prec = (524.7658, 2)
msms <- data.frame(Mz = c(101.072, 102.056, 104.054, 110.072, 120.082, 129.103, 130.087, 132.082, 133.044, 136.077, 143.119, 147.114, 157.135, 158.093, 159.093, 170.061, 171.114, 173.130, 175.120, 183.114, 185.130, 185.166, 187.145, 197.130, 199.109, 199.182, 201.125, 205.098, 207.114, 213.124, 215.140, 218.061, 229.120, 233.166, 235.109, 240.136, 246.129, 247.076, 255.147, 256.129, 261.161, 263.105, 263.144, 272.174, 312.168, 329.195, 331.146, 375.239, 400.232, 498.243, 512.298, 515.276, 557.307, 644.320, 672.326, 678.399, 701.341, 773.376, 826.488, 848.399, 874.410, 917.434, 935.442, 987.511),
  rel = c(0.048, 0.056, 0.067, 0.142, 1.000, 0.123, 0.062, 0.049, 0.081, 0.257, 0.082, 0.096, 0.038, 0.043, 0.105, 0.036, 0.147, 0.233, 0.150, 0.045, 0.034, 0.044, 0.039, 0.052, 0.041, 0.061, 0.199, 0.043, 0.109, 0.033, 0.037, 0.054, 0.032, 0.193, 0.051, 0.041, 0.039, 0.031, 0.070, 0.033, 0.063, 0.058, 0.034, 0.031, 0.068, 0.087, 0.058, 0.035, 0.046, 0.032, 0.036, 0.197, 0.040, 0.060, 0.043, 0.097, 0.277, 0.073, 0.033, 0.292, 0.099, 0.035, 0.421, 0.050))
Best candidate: ISFGEWGPR
P(correct): 99%
Next best: none close
PTMs: none; Chemical formula: C49H69N13O13; Precursor mass error: +3.1 ppm; Explained intensity: 53%; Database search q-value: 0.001; Protein match: Cytochrome c oxidase subunit Va (COX5, Q5APK5); Residues: 89-97; Species: Candida albicans; Termini: one end was not made by the enzyme; Residues the ladder does not order: none
Peak labels: 175.120 y1; 272.174 y2; 329.195 y3; 515.276 y4; 644.320 y5; 701.341 y6; 935.442 y8; 201.125 b2; 874.410 b8; 158.093 y1-NH3; 255.147 y2-NH3; 312.168 y3-NH3; 917.434 y8-H2O; 183.114 b2-H2O; 173.130 a2; 205.098 internal-FG; 207.114 internal-SF-CO; 235.109 internal-SF; 102.056 imm E; 120.082 imm F; 159.093 imm W

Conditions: organism=Candida albicans. The sample: material: isolated mitochondria; extract: FASP trypsin digest. Peptides were generated by digestion with trypsin. The fragmentation method was HCD, and the measurements were made on LTQ Orbitrap Elite.